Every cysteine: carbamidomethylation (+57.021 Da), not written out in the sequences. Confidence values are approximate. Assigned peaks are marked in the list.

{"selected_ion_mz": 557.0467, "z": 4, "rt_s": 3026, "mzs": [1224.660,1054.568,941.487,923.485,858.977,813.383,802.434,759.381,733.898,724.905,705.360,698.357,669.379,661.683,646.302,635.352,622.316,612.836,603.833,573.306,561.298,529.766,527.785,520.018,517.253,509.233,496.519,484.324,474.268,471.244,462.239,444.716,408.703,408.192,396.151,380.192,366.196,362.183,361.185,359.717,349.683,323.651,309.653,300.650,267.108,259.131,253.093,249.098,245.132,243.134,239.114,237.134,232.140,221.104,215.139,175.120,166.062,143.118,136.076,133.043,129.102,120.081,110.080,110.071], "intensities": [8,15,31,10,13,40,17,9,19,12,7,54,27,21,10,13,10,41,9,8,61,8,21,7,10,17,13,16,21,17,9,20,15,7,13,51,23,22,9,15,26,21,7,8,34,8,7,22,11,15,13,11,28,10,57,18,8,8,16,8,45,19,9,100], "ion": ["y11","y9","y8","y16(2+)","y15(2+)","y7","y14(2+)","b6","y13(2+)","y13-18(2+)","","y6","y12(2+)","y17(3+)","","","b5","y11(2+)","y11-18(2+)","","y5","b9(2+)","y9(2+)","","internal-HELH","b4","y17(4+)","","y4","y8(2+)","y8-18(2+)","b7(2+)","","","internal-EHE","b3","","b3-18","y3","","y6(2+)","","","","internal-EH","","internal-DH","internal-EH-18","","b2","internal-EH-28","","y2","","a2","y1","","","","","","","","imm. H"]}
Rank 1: IEHELHELGLLKDHSLEGR - firm
Formula: C97H157N29O31 | Theoretical neutral mass: 2224.1600 Da | Explained intensity: 75% | Bonds covered: 17 of 18 | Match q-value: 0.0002 | Protein's organism: Homo sapiens | Neutral mass: 2224.158 Da | Specificity: one end was not made by the enzyme

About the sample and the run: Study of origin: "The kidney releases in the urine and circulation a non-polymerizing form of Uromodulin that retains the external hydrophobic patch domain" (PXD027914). Sample: Homo sapiens. Sample details: material: urine; method: Orbitrap Exploris 480, FAIMS 3 compensation voltages, 180 min gradient. Digestion was done with trypsin. The experiment used HCD for fragmentation.